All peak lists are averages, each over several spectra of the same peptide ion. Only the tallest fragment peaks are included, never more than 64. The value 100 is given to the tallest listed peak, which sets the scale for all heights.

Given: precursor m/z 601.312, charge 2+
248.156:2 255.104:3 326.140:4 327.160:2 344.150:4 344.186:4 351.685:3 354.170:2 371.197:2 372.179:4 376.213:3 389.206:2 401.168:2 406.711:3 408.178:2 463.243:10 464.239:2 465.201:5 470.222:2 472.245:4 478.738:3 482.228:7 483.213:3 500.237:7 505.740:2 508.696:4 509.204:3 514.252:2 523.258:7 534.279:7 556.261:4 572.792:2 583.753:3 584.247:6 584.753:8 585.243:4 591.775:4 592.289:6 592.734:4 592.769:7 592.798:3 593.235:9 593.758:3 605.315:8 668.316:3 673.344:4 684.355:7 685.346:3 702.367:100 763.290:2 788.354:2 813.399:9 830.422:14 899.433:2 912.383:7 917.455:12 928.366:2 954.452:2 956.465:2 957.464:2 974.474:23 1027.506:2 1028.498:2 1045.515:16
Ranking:
1. GVAGSQPAASQTK (confidence 99%)
PTMs: none
Calculated monoisotopic mass: 1200.6099 Da
Share of listed intensity explained: 72%
Bond coverage: 11 of 12
Labelled peaks: 248.156 (y_2), 376.213 (y_3), 463.243 (y_4), 534.279 (y_5), 605.315 (y_6), 702.367 (y_7), 351.685 (y_7^2), 830.422 (y_8), 917.455 (y_9), 974.474 (y_10), 1045.515 (y_11), 523.258 (y_11^2), 572.792 (y_12^2), 372.179 (b_5), 500.237 (b_6), 954.452 (b_11), 684.355 (y_7-18), 685.346 (y_7-17), 813.399 (y_8-17), 406.711 (y_8-18^2), 956.465 (y_10-18), 478.738 (y_10-18^2), 1027.506 (y_11-18), 514.252 (y_11-18^2), 354.170 (b_5-18), 482.228 (b_6-18), 483.213 (b_6-17), 344.186 (a_5), 472.245 (a_6), 327.160 (internal PAAS), 344.150 (internal AGSQ), 556.261 (internal PAASQT), 464.239 (y_4 M+1)

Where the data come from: organism=Zea mays. Fragmentation: CID.